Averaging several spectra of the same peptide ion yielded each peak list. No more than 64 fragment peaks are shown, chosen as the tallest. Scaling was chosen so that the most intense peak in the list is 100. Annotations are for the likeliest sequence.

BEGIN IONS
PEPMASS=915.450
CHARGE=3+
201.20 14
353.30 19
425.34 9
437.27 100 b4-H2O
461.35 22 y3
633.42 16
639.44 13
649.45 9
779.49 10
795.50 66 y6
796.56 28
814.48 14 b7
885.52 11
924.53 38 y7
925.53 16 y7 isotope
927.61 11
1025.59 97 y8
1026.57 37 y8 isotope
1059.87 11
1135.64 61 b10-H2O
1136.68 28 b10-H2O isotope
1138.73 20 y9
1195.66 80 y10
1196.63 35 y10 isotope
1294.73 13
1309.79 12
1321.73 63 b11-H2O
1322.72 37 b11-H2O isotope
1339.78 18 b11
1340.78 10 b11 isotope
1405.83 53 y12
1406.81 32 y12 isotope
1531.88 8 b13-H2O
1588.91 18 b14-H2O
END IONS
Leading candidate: EPLDVFLSHDWPLGITEYGNWQK (confidence 0.90)
Calculated mass: 2743.3282 Da; Intensity explained: 83%

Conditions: Sampled organism(s): Zea mays. Dissociation method: HCD. Fragment m/z values are accurate only to about 0.5.